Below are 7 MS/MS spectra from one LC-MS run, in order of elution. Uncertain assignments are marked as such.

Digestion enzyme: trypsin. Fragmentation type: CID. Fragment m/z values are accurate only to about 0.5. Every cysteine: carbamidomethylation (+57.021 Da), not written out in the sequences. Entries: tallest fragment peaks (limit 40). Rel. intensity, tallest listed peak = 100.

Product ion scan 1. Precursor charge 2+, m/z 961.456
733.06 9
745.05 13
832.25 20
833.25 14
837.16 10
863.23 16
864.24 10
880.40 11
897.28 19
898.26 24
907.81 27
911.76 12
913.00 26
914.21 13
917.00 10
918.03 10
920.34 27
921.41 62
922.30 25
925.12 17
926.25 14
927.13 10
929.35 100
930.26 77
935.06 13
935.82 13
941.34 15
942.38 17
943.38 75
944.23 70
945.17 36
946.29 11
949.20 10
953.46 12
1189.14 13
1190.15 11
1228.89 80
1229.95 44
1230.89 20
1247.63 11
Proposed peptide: KTM[+15.9949]EINPDNGIM[+15.9949]EELR
Confidence: highly likely
Backbone bonds with an ion: 3 of 15
Interpreted peaks:
733.06 9 b6
745.05 13 unassigned
832.25 20 unassigned
833.25 14 unassigned
837.16 10 unassigned
863.23 16 y7
864.24 10 y7 M+1
880.40 11 unassigned
897.28 19 y15 2+
898.26 24 unassigned
907.81 27 unassigned
911.76 12 unassigned
913.00 26 unassigned
914.21 13 unassigned
917.00 10 unassigned
918.03 10 unassigned
920.34 27 unassigned
921.41 62 unassigned
922.30 25 unassigned
925.12 17 unassigned
926.25 14 unassigned
927.13 10 unassigned
929.35 100 unassigned
930.26 77 unassigned
935.06 13 unassigned
935.82 13 unassigned
941.34 15 unassigned
942.38 17 unassigned
943.38 75 unassigned
944.23 70 unassigned
945.17 36 unassigned
946.29 11 unassigned
949.20 10 unassigned
953.46 12 unassigned
1189.14 13 unassigned
1190.15 11 unassigned
1228.89 80 unassigned
1229.95 44 unassigned
1230.89 20 unassigned
1247.63 11 unassigned

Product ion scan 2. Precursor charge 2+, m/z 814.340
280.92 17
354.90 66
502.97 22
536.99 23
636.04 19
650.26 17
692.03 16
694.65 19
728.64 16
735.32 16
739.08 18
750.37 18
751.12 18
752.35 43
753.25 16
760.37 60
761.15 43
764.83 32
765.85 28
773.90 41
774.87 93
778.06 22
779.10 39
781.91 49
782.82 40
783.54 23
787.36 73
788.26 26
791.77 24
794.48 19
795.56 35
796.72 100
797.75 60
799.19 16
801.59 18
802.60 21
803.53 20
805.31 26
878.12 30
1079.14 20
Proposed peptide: CGNM[+15.9949]ASILEVDDCK
Confidence: highly likely
Backbone bonds with an ion: 4 of 13
Interpreted peaks:
280.92 17 unassigned
354.90 66 unassigned
502.97 22 unassigned
536.99 23 y4
636.04 19 y5
650.26 17 unassigned
692.03 16 unassigned
694.65 19 unassigned
728.64 16 unassigned
735.32 16 unassigned
739.08 18 unassigned
750.37 18 unassigned
751.12 18 unassigned
752.35 43 unassigned
753.25 16 unassigned
760.37 60 unassigned
761.15 43 unassigned
764.83 32 y6
765.85 28 unassigned
773.90 41 unassigned
774.87 93 unassigned
778.06 22 unassigned
779.10 39 unassigned
781.91 49 unassigned
782.82 40 unassigned
783.54 23 unassigned
787.36 73 unassigned
788.26 26 unassigned
791.77 24 unassigned
794.48 19 unassigned
795.56 35 unassigned
796.72 100 unassigned
797.75 60 unassigned
799.19 16 unassigned
801.59 18 unassigned
802.60 21 unassigned
803.53 20 unassigned
805.31 26 p-H2O 2+
878.12 30 y7
1079.14 20 unassigned

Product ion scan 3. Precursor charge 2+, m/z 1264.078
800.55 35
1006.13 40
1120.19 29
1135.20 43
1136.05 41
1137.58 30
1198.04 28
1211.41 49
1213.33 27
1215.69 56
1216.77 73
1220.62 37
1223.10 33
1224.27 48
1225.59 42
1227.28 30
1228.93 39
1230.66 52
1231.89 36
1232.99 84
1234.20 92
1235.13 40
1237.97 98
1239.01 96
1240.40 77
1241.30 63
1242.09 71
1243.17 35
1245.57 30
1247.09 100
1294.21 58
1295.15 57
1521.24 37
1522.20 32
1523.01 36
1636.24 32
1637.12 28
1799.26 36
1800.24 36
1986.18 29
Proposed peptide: SGLLTAADYNNLCQCENLDDIK
Confidence: highly likely
Backbone bonds with an ion: 5 of 21
Interpreted peaks:
800.55 35 unassigned
1006.13 40 y8 or b10
1120.19 29 b11
1135.20 43 y19 2+
1136.05 41 unassigned
1137.58 30 unassigned
1198.04 28 unassigned
1211.41 49 unassigned
1213.33 27 unassigned
1215.69 56 unassigned
1216.77 73 unassigned
1220.62 37 y21 2+
1223.10 33 unassigned
1224.27 48 unassigned
1225.59 42 unassigned
1227.28 30 unassigned
1228.93 39 unassigned
1230.66 52 unassigned
1231.89 36 unassigned
1232.99 84 unassigned
1234.20 92 unassigned
1235.13 40 unassigned
1237.97 98 unassigned
1239.01 96 unassigned
1240.40 77 unassigned
1241.30 63 unassigned
1242.09 71 unassigned
1243.17 35 unassigned
1245.57 30 unassigned
1247.09 100 unassigned
1294.21 58 y10
1295.15 57 y10 M+1
1521.24 37 y12
1522.20 32 y12 M+1
1523.01 36 unassigned
1636.24 32 unassigned
1637.12 28 unassigned
1799.26 36 unassigned
1800.24 36 unassigned
1986.18 29 unassigned

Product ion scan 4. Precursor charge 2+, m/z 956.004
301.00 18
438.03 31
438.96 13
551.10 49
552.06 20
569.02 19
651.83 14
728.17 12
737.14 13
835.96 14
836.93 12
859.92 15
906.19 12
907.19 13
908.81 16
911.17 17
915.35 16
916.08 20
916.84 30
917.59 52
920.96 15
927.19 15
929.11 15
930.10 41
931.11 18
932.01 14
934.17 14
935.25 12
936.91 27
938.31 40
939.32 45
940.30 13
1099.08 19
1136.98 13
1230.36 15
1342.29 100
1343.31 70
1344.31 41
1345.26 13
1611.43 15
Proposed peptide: [-17.0265]-QTAATIPGLNYGNAAALPGK
Confidence: about even
Interpreted peaks:
301.00 18 y3
438.03 31 b5-H2O
438.96 13 unassigned
551.10 49 b6-H2O
552.06 20 unassigned
569.02 19 b6
651.83 14 unassigned
728.17 12 y15 2+
737.14 13 unassigned
835.96 14 unassigned
836.93 12 unassigned
859.92 15 unassigned
906.19 12 unassigned
907.19 13 unassigned
908.81 16 unassigned
911.17 17 unassigned
915.35 16 unassigned
916.08 20 unassigned
916.84 30 unassigned
917.59 52 unassigned
920.96 15 unassigned
927.19 15 unassigned
929.11 15 unassigned
930.10 41 unassigned
931.11 18 unassigned
932.01 14 unassigned
934.17 14 unassigned
935.25 12 unassigned
936.91 27 unassigned
938.31 40 unassigned
939.32 45 unassigned
940.30 13 unassigned
1099.08 19 unassigned
1136.98 13 unassigned
1230.36 15 unassigned
1342.29 100 y14
1343.31 70 y14 M+1
1344.31 41 unassigned
1345.26 13 unassigned
1611.43 15 unassigned

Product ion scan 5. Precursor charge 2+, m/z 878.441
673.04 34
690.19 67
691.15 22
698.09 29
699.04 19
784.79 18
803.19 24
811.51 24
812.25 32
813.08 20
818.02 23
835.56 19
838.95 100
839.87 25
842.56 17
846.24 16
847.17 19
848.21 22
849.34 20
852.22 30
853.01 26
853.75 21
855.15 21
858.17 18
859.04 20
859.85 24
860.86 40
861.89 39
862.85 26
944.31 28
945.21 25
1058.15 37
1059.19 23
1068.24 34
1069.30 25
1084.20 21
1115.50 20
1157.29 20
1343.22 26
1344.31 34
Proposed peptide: DPSIWVNPLEFDPAR
Confidence: highly likely
Backbone bonds with an ion: 5 of 14
Interpreted peaks:
673.04 34 unassigned
690.19 67 unassigned
691.15 22 unassigned
698.09 29 b6
699.04 19 unassigned
784.79 18 unassigned
803.19 24 unassigned
811.51 24 unassigned
812.25 32 b7
813.08 20 b7 M+1
818.02 23 unassigned
835.56 19 unassigned
838.95 100 unassigned
839.87 25 unassigned
842.56 17 unassigned
846.24 16 unassigned
847.17 19 y7
848.21 22 unassigned
849.34 20 unassigned
852.22 30 unassigned
853.01 26 unassigned
853.75 21 unassigned
855.15 21 unassigned
858.17 18 unassigned
859.04 20 unassigned
859.85 24 unassigned
860.86 40 unassigned
861.89 39 unassigned
862.85 26 unassigned
944.31 28 y8
945.21 25 unassigned
1058.15 37 y9
1059.19 23 y9 M+1
1068.24 34 unassigned
1069.30 25 unassigned
1084.20 21 unassigned
1115.50 20 unassigned
1157.29 20 y10
1343.22 26 y11
1344.31 34 unassigned

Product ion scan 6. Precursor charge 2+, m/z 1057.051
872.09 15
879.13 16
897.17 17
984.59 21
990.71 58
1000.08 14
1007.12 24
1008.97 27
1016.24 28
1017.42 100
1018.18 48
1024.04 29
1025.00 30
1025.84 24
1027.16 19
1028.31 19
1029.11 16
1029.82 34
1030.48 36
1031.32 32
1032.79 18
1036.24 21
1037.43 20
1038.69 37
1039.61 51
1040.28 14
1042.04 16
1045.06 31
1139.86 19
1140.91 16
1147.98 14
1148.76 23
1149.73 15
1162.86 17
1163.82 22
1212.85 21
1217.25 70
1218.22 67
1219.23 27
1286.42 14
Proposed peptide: LPNFFNYPPYFTLQPVR
Confidence: about even
Interpreted peaks: no assignments

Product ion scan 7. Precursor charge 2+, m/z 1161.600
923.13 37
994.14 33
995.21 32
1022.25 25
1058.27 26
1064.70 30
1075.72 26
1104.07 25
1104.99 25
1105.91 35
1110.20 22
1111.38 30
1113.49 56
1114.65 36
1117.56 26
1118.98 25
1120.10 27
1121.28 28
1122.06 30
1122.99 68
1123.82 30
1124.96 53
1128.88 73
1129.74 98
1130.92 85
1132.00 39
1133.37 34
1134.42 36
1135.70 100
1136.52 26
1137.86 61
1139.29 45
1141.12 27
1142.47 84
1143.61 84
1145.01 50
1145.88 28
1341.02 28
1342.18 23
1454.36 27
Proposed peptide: LELAQLAELEAFAQFASDLDK
Confidence: highly likely
Backbone bonds with an ion: 1 of 20
Interpreted peaks:
923.13 37 unassigned
994.14 33 unassigned
995.21 32 unassigned
1022.25 25 unassigned
1058.27 26 unassigned
1064.70 30 unassigned
1075.72 26 unassigned
1104.07 25 unassigned
1104.99 25 y20 2+
1105.91 35 unassigned
1110.20 22 unassigned
1111.38 30 unassigned
1113.49 56 unassigned
1114.65 36 unassigned
1117.56 26 unassigned
1118.98 25 unassigned
1120.10 27 unassigned
1121.28 28 unassigned
1122.06 30 unassigned
1122.99 68 unassigned
1123.82 30 unassigned
1124.96 53 unassigned
1128.88 73 unassigned
1129.74 98 unassigned
1130.92 85 unassigned
1132.00 39 unassigned
1133.37 34 unassigned
1134.42 36 unassigned
1135.70 100 unassigned
1136.52 26 unassigned
1137.86 61 unassigned
1139.29 45 unassigned
1141.12 27 unassigned
1142.47 84 unassigned
1143.61 84 unassigned
1145.01 50 unassigned
1145.88 28 unassigned
1341.02 28 unassigned
1342.18 23 unassigned
1454.36 27 unassigned